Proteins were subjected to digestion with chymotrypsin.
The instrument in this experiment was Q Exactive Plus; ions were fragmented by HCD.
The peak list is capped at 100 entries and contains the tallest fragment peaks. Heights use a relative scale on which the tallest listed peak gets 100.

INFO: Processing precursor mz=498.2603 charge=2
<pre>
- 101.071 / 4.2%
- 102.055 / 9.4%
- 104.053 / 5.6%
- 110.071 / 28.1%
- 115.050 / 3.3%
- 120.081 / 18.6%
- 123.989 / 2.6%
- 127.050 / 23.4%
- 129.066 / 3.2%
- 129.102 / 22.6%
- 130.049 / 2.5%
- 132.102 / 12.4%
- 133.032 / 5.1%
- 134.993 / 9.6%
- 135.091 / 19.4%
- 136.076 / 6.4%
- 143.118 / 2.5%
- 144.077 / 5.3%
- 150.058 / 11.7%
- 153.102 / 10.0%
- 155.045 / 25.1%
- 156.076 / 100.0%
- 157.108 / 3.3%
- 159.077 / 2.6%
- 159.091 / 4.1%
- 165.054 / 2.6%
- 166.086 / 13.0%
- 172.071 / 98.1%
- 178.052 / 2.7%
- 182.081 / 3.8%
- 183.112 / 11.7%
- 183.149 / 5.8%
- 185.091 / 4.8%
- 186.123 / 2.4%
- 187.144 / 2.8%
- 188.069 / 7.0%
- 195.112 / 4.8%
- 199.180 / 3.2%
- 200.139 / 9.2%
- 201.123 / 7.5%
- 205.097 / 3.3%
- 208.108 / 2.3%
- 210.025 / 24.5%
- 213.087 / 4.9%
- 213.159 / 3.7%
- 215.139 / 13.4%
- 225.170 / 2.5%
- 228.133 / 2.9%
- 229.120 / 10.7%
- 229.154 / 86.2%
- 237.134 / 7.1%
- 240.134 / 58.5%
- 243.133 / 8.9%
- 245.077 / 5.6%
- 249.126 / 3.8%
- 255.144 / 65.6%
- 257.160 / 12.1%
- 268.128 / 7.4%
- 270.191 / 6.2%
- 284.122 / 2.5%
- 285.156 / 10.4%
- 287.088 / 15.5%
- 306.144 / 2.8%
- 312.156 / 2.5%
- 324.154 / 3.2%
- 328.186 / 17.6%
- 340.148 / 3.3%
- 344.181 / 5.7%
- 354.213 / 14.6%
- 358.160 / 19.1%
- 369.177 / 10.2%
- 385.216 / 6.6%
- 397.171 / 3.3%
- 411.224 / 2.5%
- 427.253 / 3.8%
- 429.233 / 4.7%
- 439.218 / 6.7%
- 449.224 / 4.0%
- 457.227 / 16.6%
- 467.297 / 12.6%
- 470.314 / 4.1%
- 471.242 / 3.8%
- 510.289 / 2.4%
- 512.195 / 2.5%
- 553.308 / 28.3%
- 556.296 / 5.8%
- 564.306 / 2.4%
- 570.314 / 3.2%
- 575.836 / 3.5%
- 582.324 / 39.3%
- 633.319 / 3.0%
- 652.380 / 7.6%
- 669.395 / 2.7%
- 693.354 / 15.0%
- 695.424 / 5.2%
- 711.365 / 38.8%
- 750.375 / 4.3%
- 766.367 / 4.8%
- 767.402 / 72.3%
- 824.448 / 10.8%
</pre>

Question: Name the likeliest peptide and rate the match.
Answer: GNIEDLVVH
Probability correct: 99%

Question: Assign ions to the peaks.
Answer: 102.055 [Imm-E], 110.071 [Imm-H], 144.077 [a2], 155.045 [b2-NH3], 156.076 [y1], 172.071 [b2], 237.134 [y2-H2O], 255.144 [y2], 257.160 [a3], 268.128 [b3-NH3], 285.156 [b3], 328.186 [internal DLV], 340.148 [internal IED-H2O], 354.213 [y3], 358.160 [internal IED], 397.171 [b4-NH3], 427.253 [internal DLVV], 457.227 [internal EDLV], 467.297 [y4], 471.242 [internal IEDL], 512.195 [b5-NH3], 582.324 [y5], 693.354 [y6-H2O], 711.365 [y6], 824.448 [y7]

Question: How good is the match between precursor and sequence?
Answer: Compared with the calculated m/z (498.2615), the error amounts to -2.3 ppm.